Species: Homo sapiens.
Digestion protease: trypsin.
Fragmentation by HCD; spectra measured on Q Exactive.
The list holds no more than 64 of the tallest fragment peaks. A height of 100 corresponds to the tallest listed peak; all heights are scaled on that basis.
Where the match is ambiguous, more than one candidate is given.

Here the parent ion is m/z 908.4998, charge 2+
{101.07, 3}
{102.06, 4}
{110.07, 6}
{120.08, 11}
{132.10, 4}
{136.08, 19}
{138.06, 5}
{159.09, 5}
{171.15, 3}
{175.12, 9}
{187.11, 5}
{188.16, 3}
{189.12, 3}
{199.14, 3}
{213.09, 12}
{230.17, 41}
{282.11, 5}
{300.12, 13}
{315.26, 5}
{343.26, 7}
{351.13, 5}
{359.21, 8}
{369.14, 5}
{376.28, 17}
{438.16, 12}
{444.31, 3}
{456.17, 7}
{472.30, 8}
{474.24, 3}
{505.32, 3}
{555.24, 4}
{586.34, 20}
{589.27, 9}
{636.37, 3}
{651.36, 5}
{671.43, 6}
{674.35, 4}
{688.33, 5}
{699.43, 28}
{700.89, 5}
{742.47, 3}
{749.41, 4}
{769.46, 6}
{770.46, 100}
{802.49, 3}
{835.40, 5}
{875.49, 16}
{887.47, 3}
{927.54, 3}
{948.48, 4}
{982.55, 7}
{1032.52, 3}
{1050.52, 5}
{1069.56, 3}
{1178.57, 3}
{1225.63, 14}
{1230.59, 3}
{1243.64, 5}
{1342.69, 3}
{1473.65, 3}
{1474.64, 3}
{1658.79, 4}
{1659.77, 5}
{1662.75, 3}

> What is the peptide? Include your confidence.
- (tmt)-EINLAPDSSSVVVSGL 0.99

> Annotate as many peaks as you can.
{"132.10": "y1", "189.12": "y2", "359.21": "b1", "472.30": "b2", "586.34": "b3", "699.43": "b4", "770.46": "b5", "982.55": "b7", "1243.64": "b10", "1342.69": "b11", "1225.63": "b10-H2O", "444.31": "a2", "671.43": "a4", "742.47": "a5", "282.11": "int. PDS-H2O", "300.12": "int. PDS", "102.06": "imm(E)", "230.17": "intact tag"}

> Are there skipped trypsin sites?
The peptide contains none.